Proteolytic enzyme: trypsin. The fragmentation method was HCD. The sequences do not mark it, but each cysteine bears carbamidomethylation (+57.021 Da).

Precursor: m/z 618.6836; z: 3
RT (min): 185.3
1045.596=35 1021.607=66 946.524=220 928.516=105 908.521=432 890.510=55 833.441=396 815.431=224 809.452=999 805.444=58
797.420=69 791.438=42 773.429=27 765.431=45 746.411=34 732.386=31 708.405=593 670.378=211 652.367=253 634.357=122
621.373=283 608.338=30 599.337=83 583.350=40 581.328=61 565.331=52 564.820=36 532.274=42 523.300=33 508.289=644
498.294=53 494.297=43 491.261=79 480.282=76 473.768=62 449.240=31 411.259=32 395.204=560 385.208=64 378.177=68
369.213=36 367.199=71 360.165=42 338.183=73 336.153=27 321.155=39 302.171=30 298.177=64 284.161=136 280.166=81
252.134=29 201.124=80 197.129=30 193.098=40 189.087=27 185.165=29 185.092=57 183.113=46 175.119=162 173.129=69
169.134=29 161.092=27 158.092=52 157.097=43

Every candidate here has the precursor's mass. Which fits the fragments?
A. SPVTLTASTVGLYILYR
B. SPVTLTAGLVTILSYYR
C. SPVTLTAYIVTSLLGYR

C: SPVTLTAYIVTSLLGYR.

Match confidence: 99%
Peak annotations: a2 at 157.097, y1-NH3 at 158.092, internal-TS-CO at 161.092, internal-PV-CO at 169.134, internal-VT-CO at 173.129, y1 at 175.119, internal-VT-H2O at 183.113, b2 at 185.092, internal-TS at 189.087, internal-PV at 197.129, internal-VT at 201.124, internal-PVT-H2O at 280.166, b3 at 284.161, internal-PVT at 298.177, internal-TSL at 302.171, y2-NH3 at 321.155, internal-TAY at 336.153, y2 at 338.183, b4-H2O at 367.199, y3-NH3 at 378.177, b4 at 385.208, y3 at 395.204, internal-PVTL at 411.259, internal-LTAY at 449.240, b5-H2O at 480.282, y4-NH3 at 491.261, b5 at 498.294, y4 at 508.289, b6-H2O at 581.328, internal-PVTLTA at 583.350, b6 at 599.337, y5 at 621.373, b7-H2O at 652.367, b7 at 670.378, y6 at 708.405, y7-H2O at 791.438, a8 at 805.444, y7 at 809.452, b8-H2O at 815.431, b8 at 833.441, y8-H2O at 890.510, y8 at 908.521, b9-H2O at 928.516, b9 at 946.524, y9 at 1021.607, b10 at 1045.596